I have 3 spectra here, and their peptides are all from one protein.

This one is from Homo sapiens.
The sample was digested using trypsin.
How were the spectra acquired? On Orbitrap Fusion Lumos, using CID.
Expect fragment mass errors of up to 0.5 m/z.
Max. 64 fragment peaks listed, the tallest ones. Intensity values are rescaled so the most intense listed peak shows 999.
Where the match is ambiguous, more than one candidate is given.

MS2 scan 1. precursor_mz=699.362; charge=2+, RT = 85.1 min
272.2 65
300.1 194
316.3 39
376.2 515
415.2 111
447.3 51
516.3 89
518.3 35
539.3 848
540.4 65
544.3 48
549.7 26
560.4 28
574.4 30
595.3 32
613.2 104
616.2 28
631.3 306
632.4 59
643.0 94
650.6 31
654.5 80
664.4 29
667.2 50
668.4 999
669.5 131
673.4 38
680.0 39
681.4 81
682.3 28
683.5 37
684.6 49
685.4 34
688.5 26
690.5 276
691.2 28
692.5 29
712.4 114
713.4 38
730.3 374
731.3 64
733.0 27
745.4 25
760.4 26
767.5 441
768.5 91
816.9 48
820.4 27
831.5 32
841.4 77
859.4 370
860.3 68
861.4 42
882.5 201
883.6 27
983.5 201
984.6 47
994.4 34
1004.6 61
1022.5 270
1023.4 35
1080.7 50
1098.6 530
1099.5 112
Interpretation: LWDTDVEYK(tmt) [almost certain]
Ions assigned: 668.4 = y3, 539.3 = y2, 1098.6 = y7, 376.2 = y1, 767.5 = y4, 730.3 = b6, 859.4 = b7, 631.3 = b5, 690.5 = parent-H2O++, 1022.5 = b8, 983.5 = y6, 882.5 = y5, 300.1 = b2, 669.5 = y3 M+1, 712.4 = b6-H2O, 1099.5 = y7 M+1, 415.2 = b3, 613.2 = b5-H2O, 643.0 = y8++, 768.5 = y4 M+1, 516.3 = b4, 841.4 = b7-H2O, 860.3 = b7 M+1, 272.2 = a2, 540.4 = y2 M+1, 731.3 = b6 M+1, 632.4 = b5 M+1, 984.6 = y6 M+1, 713.4 = b6-H2O M+1, 1023.4 = b8 M+1, 994.4 = a8, 883.6 = y5 M+1, 549.7 = y7++

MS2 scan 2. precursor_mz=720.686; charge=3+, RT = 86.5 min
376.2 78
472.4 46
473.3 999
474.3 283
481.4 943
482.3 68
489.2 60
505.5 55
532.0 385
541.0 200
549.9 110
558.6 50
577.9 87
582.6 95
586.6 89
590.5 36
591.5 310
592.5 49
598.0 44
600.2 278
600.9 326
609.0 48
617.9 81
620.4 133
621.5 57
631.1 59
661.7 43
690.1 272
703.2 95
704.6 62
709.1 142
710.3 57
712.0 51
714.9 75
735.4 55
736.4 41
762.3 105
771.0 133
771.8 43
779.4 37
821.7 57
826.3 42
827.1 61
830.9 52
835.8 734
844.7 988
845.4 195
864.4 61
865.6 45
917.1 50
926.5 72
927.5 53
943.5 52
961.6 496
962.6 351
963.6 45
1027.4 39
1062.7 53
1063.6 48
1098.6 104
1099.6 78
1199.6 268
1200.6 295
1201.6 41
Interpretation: REDGGYTFTATPEDFPK(tmt) [almost certain]
Ions assigned: 473.3 = y2, 844.7 = b15++, 481.4 = y6++, 835.8 = b15-H2O++ or b15-NH3++, 961.6 = y6, 532.0 = y7++, 962.6 = y6 M+1, 591.5 = b11-H2O++, 474.3 = y2 M+1, 600.2 = b11++, 1199.6 = b11, 541.0 = b10-H2O++, 620.4 = y3, 771.0 = b14++, 549.9 = b10++, 1098.6 = b10, 617.9 = y9++, 376.2 = y1, 1099.6 = b10 M+1, 926.5 = b8, 864.4 = y5, 621.5 = y3 M+1, 735.4 = y4, 927.5 = b8 M+1, 1062.7 = y7, 943.5 = y6-H2O, 1027.4 = b9, 779.4 = b7

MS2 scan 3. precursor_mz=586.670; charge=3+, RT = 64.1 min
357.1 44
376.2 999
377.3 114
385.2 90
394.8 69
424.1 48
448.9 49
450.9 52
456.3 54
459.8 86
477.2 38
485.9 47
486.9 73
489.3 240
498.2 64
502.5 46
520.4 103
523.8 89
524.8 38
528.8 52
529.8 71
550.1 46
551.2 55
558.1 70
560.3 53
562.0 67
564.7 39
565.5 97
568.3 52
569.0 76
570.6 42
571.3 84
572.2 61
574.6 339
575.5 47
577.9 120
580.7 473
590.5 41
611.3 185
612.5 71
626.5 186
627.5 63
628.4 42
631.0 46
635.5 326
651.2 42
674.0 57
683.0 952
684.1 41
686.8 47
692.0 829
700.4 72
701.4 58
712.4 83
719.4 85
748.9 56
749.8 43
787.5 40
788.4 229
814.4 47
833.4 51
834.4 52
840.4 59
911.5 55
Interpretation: LQQQLTQAQETLK(tmt) [almost certain]
Ions assigned: 376.2 = y1, 683.0 = b12-H2O++, 692.0 = b12++, 580.7 = parent-H2O+++, 574.6 = y8++, 635.5 = b11++, 489.3 = y2, 626.5 = b11-H2O++, 611.3 = b5, 377.3 = y1 M+1, 520.4 = b9++, 565.5 = y8-H2O++, 523.8 = y7++, 459.8 = y6++, 719.4 = y4, 712.4 = b6, 498.2 = b4, 840.4 = b7, 911.5 = b8

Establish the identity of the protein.
Transducin beta-like protein 2 (TBL2, Q9Y4P3).

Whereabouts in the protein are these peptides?
REDGGYTFTATPEDFPK (169-185), LWDTDVEYK (305-313), LQQQLTQAQETLK (428-440).

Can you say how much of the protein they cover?
39 of 447 amino acid residues (9%).